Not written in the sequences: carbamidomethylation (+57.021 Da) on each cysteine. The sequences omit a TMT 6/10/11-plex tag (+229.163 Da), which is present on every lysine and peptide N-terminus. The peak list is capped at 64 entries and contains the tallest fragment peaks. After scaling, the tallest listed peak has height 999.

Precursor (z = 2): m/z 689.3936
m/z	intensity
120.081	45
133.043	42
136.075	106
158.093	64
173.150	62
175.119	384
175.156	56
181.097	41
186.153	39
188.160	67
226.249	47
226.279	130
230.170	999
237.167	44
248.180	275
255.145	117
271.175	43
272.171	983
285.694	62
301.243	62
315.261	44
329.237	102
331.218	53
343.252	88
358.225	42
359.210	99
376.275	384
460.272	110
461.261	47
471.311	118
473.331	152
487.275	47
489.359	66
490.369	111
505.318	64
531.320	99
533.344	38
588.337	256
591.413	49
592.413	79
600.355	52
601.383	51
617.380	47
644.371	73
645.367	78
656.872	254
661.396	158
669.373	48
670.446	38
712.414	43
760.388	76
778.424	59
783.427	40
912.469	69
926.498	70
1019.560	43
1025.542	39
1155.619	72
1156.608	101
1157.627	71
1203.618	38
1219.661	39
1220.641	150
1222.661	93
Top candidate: EQLCLEK (high, 90%)
PTMs: only the fixed ones
Chemical formula: C54[13C]8H106N12[15N]2O18S
Bond coverage: 6 of 6
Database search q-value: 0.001
Organism: Homo sapiens
Measured neutral mass: 1376.773 Da
Peak identities: 376.28 (y1), 505.32 (y2), 778.42 (y4), 1019.56 (y6), 359.21 (b1), 487.28 (b2), 600.36 (b3), 760.39 (b4), 601.38 (y3-NH3), 331.22 (a1), 133.04 (imm(C(cam))), 230.17 (intact tag)

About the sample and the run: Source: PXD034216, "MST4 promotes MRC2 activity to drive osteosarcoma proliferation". Species sampled: Homo sapiens. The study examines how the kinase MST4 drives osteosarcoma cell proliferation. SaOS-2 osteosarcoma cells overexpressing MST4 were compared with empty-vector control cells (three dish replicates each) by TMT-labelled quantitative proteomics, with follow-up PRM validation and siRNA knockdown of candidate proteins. The sample: strain: SaOS-2; material: osteosarcoma cells; tmt mix: MST4 overexpression and empty vector control, three replicates each. Proteins were subjected to digestion with trypsin. Spectra were acquired by HCD fragmentation; the instrument was Orbitrap Fusion.